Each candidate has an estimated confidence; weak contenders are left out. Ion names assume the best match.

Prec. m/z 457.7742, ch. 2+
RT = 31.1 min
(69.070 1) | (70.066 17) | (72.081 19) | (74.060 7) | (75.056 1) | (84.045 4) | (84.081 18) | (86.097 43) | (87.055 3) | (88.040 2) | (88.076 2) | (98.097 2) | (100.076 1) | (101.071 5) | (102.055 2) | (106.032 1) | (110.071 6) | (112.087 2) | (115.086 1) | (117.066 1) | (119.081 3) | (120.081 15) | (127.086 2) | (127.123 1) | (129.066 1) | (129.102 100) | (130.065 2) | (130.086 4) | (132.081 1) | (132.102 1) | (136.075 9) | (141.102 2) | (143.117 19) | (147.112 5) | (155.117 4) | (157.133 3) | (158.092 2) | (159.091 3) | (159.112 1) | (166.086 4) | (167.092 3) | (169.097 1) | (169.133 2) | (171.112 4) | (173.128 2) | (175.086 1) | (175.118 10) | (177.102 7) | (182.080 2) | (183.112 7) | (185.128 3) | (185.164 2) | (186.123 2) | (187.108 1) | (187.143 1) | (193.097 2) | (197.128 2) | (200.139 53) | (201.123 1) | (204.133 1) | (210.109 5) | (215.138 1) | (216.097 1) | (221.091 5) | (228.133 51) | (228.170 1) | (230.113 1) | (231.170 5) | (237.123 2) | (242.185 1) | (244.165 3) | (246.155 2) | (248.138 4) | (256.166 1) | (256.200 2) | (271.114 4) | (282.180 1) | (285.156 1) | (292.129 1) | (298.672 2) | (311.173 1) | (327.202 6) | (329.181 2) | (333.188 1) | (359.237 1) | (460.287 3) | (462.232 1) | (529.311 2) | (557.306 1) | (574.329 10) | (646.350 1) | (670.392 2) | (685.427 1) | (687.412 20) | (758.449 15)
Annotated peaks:
  72.081 imm V
  74.060 imm T
  86.097 imm L/I
  87.055 imm N
  112.087 imm R-NH3
  129.102 a1
  157.133 AL-CO internal
  158.092 y1-NH3
  175.118 y1
  185.128 AL internal
  187.143 TL-CO internal
  197.128 TL-H2O internal
  200.139 a2
  215.138 TL internal
  216.097 NT internal
  228.133 b2
  246.155 y2
  311.173 LNT-H2O internal
  329.181 LNT internal
  359.237 y3
  460.287 y4
  557.306 y5-NH3
  574.329 y5
  670.392 y6-NH3
  687.412 y6
  758.449 y7
Call: (+57.02)-VALNTLAR
Conf.: 85%
Runners-up: something else [15%]
Modifications: carbamidomethylation on the N-terminus | Elemental formula: C39H71N13O12 | Calculated mass: 913.5345 Da | Precursor mass error: -0.7 ppm | Matched intensity: 60% | Backbone bonds with an ion: 7 of 7 | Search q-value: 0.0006 | Measured neutral mass: 913.534 Da

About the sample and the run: Runs compare knockout and wild-type samples across two acquisition batches. The later batch pairs liver and lung samples from individual knockout and wild-type animals; the earlier batch splits samples into H and L groups. Experimental condition: material: liver. Cleaved with trypsin. MS/MS fragmentation: HCD.